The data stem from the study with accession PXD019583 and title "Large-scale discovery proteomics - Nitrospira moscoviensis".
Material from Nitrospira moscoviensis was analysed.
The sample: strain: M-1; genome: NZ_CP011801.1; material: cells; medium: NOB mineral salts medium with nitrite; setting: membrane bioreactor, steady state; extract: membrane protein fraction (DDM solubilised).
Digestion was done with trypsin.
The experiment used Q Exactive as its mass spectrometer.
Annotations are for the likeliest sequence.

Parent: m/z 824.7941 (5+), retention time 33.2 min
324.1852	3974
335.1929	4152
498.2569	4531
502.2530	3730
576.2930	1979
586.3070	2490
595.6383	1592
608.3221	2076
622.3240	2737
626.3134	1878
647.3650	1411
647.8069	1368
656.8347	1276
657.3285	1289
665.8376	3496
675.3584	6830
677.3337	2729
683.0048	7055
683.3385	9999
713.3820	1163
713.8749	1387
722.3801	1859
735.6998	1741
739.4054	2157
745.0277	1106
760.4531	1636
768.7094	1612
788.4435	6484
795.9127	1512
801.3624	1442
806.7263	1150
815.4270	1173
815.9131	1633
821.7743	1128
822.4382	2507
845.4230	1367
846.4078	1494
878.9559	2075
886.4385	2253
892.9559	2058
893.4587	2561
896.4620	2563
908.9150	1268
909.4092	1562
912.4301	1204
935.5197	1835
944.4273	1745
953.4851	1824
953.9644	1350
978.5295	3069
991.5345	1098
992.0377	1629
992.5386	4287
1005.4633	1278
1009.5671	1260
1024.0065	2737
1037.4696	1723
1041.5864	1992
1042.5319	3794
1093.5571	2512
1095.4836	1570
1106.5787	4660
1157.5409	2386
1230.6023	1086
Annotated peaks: {"335.1929": "y3", "498.2569": "y4", "626.3134": "y5", "739.4054": "y6", "886.4385": "y7", "1042.5319": "y9", "1157.5409": "y10", "647.8069": "y11^2", "801.3624": "y14^2", "908.9150": "y16^2", "944.4273": "y17^2", "1037.4696": "y18^2", "1005.4633": "y26^3", "576.2930": "b5", "675.3584": "b6", "788.4435": "b7", "935.5197": "b8", "992.5386": "b9", "1106.5787": "b10", "622.3240": "b11^2", "665.8376": "b12^2", "722.3801": "b13^2", "795.9127": "b14^2", "892.9559": "b16^2", "595.6383": "b16^3", "1024.0065": "b18^2", "683.0048": "b18^3", "745.0277": "b19^3", "768.7094": "b20^3", "806.7263": "b21^3", "822.4382": "y7-CH4SO", "978.5295": "y9-CH4SO", "1093.5571": "y10-CH4SO", "912.4301": "y17-CH4SO^2", "656.8347": "b12-H2O^2", "657.3285": "b12-NH3^2", "713.3820": "b13-H2O^2", "713.8749": "b13-NH3^2", "815.4270": "b15-H2O^2", "815.9131": "b15-NH3^2", "647.3650": "a6", "760.4531": "a7", "683.3385": "b18^3 13C", "893.4587": "b16^2 13C", "909.4092": "y16^2 13C"}
Proposed peptide: AGRQYVIFGNHSLFGHFDWANTGYSHDGVM[+15.9949]LQYSTK
Assignment confidence: very strong, 99%
Formula: C187H263N51O54S
Theoretical neutral mass: 4118.9122 Da
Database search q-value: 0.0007
From protein: Alginate export domain-containing protein (NITMOv2_4425, A0A0K2GIM6)
Observed mass: 4118.934 Da
Residues whose order the peaks leave open: A1-Y5, G15-H16, F17-D18, G23-S25, G28-V29, S34-K36